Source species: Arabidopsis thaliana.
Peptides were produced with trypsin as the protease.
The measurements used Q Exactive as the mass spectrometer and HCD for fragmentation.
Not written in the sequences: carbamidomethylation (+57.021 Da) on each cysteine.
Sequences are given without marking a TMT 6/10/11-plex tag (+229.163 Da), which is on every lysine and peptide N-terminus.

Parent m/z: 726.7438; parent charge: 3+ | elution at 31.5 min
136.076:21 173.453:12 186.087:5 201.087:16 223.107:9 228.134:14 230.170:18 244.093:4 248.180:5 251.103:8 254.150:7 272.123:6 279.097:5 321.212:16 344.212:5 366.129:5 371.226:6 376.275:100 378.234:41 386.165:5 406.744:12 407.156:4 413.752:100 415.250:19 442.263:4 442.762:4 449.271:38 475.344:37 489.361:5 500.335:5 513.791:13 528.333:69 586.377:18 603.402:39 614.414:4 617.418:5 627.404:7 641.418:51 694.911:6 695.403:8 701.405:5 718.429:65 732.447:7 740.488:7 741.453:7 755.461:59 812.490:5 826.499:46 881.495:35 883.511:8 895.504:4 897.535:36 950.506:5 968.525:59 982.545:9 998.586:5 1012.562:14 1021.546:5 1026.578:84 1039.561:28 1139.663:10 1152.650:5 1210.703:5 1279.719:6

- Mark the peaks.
  - 376.275: y1
- 475.344: y2
- 603.402: y3
- 718.429: y4
- 881.495: y5
- 968.525: y6
- 1039.561: y7
- 1152.650: y8
- 344.212: b1
- 415.250: b2
- 528.333: b3
- 641.418: b4
- 755.461: b5
- 826.499: b6
- 897.535: b7
- 1026.578: b8
- 1139.663: b9
- 1210.703: b10
- 586.377: y3-NH3
- 701.405: y4-NH3
- 950.506: y6-H2O
- 1021.546: y7-H2O
- 1279.719: b11-H2O
- 500.335: a3
- 998.586: a8
- 186.087: int(NA)
- 201.087: int(AE)
- 223.107: int(SY-CO)
- 228.134: int(IN)
- 244.093: int(DQ)
- 251.103: int(SY)
- 272.123: int(AAE)
- 279.097: int(YD)
- 366.129: int(SYD)
- 386.165: int(NAAE)
- 407.156: int(YDQ)
- 136.076: imm Y
- 230.170: cleaved tag

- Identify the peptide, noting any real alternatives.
  NAIINAAELASYDQVK
How sure: very high

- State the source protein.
  Mitochondrial uncoupling protein 1 (PUMP1, O81845), residues 186 to 201.